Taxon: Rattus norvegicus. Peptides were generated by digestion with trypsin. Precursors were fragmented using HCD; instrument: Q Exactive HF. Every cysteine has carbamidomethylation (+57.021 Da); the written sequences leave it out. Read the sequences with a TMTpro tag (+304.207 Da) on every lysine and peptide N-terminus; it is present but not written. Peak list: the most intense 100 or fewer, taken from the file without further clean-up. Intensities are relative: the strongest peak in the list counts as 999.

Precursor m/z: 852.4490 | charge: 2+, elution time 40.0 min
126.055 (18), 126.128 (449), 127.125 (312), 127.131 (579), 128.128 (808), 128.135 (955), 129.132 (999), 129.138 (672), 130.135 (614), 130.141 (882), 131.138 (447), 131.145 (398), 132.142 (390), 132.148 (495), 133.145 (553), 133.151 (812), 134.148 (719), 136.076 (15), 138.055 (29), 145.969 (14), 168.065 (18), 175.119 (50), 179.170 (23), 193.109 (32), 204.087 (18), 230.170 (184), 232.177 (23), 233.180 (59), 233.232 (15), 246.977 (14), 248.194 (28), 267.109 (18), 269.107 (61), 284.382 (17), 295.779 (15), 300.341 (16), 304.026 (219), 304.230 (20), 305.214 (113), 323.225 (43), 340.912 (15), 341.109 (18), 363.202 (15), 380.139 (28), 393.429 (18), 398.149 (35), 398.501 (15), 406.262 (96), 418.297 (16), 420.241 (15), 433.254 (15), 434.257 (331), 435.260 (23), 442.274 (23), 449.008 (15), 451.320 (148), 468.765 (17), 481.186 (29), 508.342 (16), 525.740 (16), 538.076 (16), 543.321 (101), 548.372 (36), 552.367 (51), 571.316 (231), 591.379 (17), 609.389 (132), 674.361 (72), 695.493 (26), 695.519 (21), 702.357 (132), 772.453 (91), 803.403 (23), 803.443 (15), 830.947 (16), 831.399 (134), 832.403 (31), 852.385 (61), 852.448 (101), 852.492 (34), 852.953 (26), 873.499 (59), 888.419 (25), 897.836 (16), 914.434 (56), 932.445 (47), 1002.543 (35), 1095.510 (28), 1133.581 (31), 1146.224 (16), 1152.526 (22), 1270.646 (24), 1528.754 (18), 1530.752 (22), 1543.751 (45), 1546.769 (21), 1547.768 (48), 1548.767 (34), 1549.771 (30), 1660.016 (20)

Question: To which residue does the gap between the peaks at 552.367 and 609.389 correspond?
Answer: The spacing comes out at 57.022. That corresponds to glycine (G), residue mass 57.021.

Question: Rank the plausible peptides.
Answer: EHMETYGTK
Match confidence: firm, 99%

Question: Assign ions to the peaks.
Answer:
126.128 → reporter
127.125 → reporter
127.131 → reporter
128.128 → reporter
128.135 → reporter
129.132 → reporter
129.138 → reporter
130.135 → reporter
130.141 → reporter
131.138 → reporter
131.145 → reporter
132.142 → reporter
132.148 → reporter
133.145 → reporter
133.151 → reporter
134.148 → reporter
136.076 → immonium Y
269.107 → internal-HM
305.214 → intact tag
380.139 → internal-HME-18
398.149 → internal-HME
406.262 → a1
434.257 → b1
435.260 → b1 isotope
451.320 → y1
543.321 → a2
552.367 → y2
571.316 → b2
591.379 → y3-18
609.389 → y3
674.361 → a3
702.357 → b3
772.453 → y4
803.403 → a4
831.399 → b4
832.403 → b4 isotope
852.448 → precursor^2+
852.953 → precursor^2+ isotope
873.499 → y5
914.434 → b5-18
932.445 → b5
1002.543 → y6
1095.510 → b6
1133.581 → y7
1152.526 → b7
1270.646 → y8

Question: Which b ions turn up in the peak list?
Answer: b1, b2, b3, b4, b5, b6 and b7.

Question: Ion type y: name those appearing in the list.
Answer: y1, y2, y3, y4, y5, y6, y7 and y8.

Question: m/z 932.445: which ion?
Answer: Peak at m/z 932.445, assigned b5: the first 5 residues (EHMET), charge 1+.